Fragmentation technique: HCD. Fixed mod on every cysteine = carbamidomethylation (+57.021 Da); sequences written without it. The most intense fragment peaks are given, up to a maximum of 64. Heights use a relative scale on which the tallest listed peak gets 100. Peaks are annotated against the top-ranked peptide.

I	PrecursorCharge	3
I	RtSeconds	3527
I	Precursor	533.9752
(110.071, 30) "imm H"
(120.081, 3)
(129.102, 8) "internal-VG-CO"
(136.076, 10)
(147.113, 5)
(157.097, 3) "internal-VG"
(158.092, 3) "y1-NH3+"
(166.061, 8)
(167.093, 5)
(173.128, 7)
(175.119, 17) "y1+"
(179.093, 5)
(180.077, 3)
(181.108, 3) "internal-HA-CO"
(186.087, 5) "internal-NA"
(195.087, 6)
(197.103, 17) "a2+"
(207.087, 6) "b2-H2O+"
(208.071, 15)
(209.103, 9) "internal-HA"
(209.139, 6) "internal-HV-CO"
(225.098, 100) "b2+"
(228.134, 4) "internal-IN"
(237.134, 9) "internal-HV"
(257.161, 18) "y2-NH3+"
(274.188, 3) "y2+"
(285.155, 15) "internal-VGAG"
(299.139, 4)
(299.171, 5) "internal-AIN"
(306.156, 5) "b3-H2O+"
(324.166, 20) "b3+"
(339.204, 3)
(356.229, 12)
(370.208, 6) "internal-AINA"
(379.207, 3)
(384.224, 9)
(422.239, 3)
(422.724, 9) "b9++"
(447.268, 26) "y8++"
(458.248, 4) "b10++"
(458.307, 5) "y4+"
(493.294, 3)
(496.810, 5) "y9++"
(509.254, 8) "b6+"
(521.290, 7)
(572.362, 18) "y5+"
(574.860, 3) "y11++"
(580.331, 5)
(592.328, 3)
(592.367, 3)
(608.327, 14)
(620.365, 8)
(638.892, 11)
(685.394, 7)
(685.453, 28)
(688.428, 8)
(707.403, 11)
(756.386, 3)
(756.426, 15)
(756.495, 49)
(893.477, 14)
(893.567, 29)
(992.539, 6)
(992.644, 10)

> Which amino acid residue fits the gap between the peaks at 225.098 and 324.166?
The distance between the peaks is 99.068, which fits the residue mass of valine (V), 99.068.

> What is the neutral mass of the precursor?
Computed: 1598.904 Da. Method: (m/z − 1.00728) × 3.

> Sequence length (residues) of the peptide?
16 residues.

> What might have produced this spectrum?
1) SHVGAGVVHAINAIVR - high, 99%

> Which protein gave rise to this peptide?
Collagen alpha-2(VI) chain (COL6A2, P12110), residues 915 to 930.

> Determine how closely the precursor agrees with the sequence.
+2.0 ppm, based on a calculated m/z of 533.9741.